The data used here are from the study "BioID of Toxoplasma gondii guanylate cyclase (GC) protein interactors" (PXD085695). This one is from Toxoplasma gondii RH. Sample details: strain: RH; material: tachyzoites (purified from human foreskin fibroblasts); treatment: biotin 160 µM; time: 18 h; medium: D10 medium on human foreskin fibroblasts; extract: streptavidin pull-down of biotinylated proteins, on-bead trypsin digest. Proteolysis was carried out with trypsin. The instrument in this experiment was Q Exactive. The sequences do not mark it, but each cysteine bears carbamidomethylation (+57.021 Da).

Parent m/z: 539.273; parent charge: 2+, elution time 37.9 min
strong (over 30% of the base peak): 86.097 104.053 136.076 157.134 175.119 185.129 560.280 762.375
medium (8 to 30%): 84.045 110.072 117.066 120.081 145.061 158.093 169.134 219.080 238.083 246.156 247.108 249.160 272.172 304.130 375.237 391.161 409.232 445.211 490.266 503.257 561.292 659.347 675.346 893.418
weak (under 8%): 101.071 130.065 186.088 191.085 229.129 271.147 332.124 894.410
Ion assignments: {"y1 +R": 175.119, "y3 +LS": 375.237, "y4 +D": 490.266, "y6 +NA": 675.346, "y7 +S": 762.375, "y8 +M": 893.418, "b2 +AL": 185.129, "y1-NH3": 158.093, "a2": 157.134, "int NA": 186.088, "int MS-CO": 191.085, "int MS": 219.080, "Imm-L/I": 86.097, "Imm-M": 104.053}
Candidate: ALMSNADLSR
Reliability: high
Modifications: none
Formula: C43H76N14O16S
Bond coverage: 6 of 9
Order not shown by the fragments: A1-L2, N5-A6, L8-S9